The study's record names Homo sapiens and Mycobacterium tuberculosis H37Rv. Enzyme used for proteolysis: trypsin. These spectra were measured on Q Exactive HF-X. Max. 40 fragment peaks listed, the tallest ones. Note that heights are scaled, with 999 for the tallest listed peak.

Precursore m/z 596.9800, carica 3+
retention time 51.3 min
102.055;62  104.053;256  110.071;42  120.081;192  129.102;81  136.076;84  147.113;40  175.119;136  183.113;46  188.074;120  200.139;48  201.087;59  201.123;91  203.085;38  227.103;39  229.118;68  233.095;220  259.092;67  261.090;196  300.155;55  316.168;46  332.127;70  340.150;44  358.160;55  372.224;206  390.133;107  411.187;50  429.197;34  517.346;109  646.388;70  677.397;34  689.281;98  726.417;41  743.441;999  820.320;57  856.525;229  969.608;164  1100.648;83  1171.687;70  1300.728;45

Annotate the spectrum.
175.119 y1, 517.346 y4, 646.388 y5, 743.441 y6, 372.224 y6++, 856.525 y7, 969.608 y8, 1100.648 y9, 1171.687 y10, 1300.728 y11, 261.090 b2, 390.133 b3, 689.281 b6, 820.320 b7, 200.139 y3-NH3++, 726.417 y6-NH3, 233.095 a2, 201.087 internal EA, 201.123 internal EV-CO, 203.085 internal AM, 227.103 internal PE, 229.118 internal EV, 259.092 internal EE, 300.155 internal VEA, 316.168 internal AML, 332.127 internal EAM, 340.150 internal EEV-H2O, 358.160 internal EEV, 429.197 internal EVEA, 102.055 imm(E), 104.053 imm(M)

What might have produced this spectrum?
MEEVEAMLLPETLKR (high, 99%)